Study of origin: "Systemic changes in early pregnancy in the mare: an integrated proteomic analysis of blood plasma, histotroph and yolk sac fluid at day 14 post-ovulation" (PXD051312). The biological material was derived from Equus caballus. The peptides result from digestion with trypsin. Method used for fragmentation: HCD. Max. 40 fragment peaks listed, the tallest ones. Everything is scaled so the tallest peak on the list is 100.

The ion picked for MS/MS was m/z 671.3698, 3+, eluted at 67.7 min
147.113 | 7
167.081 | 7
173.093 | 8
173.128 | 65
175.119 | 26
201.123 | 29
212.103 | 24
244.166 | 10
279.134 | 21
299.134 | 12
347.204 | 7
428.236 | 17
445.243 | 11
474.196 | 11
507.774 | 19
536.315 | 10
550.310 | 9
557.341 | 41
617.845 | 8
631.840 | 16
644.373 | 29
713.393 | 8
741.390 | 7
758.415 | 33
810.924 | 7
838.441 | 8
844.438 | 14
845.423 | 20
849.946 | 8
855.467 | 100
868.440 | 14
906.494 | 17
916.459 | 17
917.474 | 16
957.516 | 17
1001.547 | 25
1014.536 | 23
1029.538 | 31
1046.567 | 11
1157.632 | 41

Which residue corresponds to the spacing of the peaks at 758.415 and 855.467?
The spacing comes out at 97.052. That corresponds to proline (P), residue mass 97.053.

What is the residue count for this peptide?
It contains 18 residues.

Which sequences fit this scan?
SLLMERDALKPNSPLTAR
Confidence: 99%

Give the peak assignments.
855.467 y8
173.128 a2
557.341 y5
1157.632 b10
758.415 y7
1029.538 b9
201.123 b2
644.373 y6
175.119 y1
1001.547 a9
212.103 internal-PN
845.423 b7
428.236 y8^2
916.459 b8
906.494 y16^2
299.134 internal-PNS
445.243 b4
838.441 y8-NH3
173.093 internal-TA
849.946 y15^2
347.204 y3
741.390 y7-NH3

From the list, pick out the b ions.
b2, b4, b7, b8, b9 and b10.

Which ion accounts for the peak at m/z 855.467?
The peak at m/z 855.467 is assigned to y8, which represents the last 8 residues (PNSPLTAR), charge 1+.